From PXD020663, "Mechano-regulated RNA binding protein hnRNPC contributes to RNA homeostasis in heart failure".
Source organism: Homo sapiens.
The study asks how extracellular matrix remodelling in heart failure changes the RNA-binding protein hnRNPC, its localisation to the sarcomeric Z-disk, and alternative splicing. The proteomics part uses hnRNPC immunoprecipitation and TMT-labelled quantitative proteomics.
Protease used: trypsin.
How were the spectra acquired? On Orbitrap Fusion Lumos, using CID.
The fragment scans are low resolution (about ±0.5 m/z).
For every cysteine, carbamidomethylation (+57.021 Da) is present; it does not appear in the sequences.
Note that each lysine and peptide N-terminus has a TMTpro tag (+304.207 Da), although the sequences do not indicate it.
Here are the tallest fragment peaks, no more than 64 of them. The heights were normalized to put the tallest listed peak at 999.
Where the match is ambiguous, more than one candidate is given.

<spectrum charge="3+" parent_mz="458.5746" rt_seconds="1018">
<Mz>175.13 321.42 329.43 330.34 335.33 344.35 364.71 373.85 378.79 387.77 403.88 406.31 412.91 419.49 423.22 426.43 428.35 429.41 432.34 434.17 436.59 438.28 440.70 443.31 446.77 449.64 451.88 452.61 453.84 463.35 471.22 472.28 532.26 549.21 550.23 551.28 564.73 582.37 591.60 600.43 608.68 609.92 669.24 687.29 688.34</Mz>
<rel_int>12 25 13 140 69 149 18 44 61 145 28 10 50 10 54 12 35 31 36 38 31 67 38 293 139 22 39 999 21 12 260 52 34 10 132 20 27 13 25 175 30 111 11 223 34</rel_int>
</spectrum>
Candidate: TGSHSEPQAR (secure, 99%)
Mass error: -0.0 ppm | Matched intensity: 40% | Bonds covered: 5 of 9 | Protein match: Constitutive coactivator of PPAR-gamma-like protein 1 (FAM120A, Q9NZB2)
Ion assignments: {"y(4)": 471.22, "b(3)": 550.23, "b(5)^2": 387.77, "b(8)^2": 564.73, "b(9)^2": 600.43, "b(3)-H2O": 532.26, "b(6)-H2O^2": 443.31, "y(6)^2 or b(4)^2": 344.35, "y(6) or b(4)": 687.29, "y(4) M+1": 472.28, "b(3) M+1": 551.28}